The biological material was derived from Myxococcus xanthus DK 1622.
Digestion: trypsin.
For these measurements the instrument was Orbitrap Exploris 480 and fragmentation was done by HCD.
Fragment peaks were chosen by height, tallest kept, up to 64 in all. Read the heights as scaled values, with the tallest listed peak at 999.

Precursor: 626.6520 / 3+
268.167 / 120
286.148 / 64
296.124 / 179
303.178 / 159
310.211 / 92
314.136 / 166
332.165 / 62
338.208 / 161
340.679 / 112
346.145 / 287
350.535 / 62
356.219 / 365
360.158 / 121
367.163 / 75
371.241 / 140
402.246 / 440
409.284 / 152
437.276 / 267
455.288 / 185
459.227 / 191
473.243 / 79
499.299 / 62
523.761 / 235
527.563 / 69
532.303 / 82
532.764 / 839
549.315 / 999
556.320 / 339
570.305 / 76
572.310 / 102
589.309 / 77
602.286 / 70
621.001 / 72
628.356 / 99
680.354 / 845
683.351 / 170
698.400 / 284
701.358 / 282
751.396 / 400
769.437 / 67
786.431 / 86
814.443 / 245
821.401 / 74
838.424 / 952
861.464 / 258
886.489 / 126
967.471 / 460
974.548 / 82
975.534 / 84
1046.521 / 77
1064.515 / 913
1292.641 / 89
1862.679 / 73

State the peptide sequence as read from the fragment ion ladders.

Charge 3+ and m/z 626.6520 put the neutral mass of the precursor at 1876.934 Da.

y ladder, read from the C-terminal end, beginning with water plus a proton (19.018):
y2 303.178: +284.160 = tentatively Q + R, order unknown
y3 402.246: +99.068 = V
y4 549.315: +147.069 = F
y5 680.354: +131.039 = M
y6 751.396: +71.042 = A
y7 838.424: +87.028 = S
y8 967.471: +129.047 = E
y9 1064.515: +97.044 = P
y11 1292.641: +228.126 = tentatively D + L/I, or E + V, order unknown
From the end of the y ladder to the whole peptide (MH+): 585.30 = an unread stretch

b-ion series, N-terminus onward, starting at 1.007 (a proton):
b 356.219: +355.212 = an unread stretch
b 455.288: +99.069 = V
b 701.358: +246.070 = tentatively D + M, order unknown
b 814.443: +113.085 = L/I

Between the cleavages of b 455.288 and y 1292.641, by the precursor mass: 131.02 = M
Between the cleavages of b 701.358 and y 1292.641, by the precursor mass: 115.05 = D

Combined: <355.212>VMDLPESAMFV<284.160>. These steps give only the mass of each gap. Each L may be isoleucine.

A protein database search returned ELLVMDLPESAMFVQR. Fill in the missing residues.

355.212: ELL, 355.211 by calculation
284.160: QR, 284.160 by calculation
Calculated mass 1876.943 Da; observed 1876.934 Da.

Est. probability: 99%
Labelled peaks: 303.18 -> y2 +QR, 402.25 -> y3 +V, 549.32 -> y4 +F, 680.35 -> y5 +M, 340.68 -> y5(2+), 751.40 -> y6 +A, 838.42 -> y7 +S, 967.47 -> y8 +E, 1064.52 -> y9 +P, 532.76 -> y9(2+), 589.31 -> y10(2+) +L, 1292.64 -> y11 +D, 356.22 -> b3 +ELL, 455.29 -> b4 +V, 701.36 -> b6 +MD, 814.44 -> b7 +L, 286.15 -> y2-17, 332.17 -> y5-17(2+), 821.40 -> y7-17, 1046.52 -> y9-18, 523.76 -> y9-18(2+), 338.21 -> b3-18, 437.28 -> b4-18, 683.35 -> b6-18, 296.12 -> PES-18 internal, 314.14 -> PES internal, 346.15 -> VMD internal, 360.16 -> MDL internal, 459.23 -> LVMD internal
Likely co-fragmented peptide: ATLFDSLGVLYAAGQPVR (3+), giving 371.24 -> y3, 499.30 -> y4, 556.32 -> y5, 698.40 -> y7, 861.46 -> y8, 974.55 -> y9